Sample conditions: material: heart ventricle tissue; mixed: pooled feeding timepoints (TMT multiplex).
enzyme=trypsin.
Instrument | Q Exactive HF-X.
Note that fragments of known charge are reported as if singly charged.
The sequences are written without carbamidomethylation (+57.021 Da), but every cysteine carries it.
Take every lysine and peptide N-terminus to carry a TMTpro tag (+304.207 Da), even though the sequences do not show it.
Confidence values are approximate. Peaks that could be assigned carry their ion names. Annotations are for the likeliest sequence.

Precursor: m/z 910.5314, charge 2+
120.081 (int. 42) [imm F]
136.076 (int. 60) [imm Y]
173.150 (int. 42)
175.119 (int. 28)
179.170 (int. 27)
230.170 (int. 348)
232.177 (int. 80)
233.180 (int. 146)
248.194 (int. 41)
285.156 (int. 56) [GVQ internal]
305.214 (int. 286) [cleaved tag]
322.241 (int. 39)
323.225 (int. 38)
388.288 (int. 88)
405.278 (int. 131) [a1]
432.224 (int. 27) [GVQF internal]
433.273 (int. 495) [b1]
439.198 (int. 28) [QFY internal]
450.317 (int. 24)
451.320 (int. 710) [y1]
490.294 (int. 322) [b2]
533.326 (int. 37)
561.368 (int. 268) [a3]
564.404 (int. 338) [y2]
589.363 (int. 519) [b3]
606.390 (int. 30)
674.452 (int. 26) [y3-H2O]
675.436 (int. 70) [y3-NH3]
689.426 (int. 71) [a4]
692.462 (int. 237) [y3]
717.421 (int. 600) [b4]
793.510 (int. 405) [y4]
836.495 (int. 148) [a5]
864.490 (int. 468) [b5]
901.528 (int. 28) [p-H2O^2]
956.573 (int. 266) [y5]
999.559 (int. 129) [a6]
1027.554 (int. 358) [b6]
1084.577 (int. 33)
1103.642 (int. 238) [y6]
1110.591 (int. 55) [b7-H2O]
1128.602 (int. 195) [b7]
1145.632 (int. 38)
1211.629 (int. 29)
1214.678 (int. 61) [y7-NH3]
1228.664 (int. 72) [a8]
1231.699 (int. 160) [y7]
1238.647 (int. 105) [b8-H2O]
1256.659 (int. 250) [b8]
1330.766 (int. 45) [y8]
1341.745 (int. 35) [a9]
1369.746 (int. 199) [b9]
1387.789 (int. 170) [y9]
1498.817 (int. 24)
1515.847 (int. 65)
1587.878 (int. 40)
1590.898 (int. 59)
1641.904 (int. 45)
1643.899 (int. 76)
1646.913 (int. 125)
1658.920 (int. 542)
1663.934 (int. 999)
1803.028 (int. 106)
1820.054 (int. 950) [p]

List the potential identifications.
- QGVQFYTQLK: very high

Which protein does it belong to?
Methylmalonate-semialdehyde/malonate-semialdehyde dehydrogenase [acylating], mitochondrial (ALDH6A1, A0A9F3VZN7), residues 503 to 512.

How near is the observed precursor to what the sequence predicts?
Referenced to the computed m/z of 910.5317, the error is -0.4 ppm.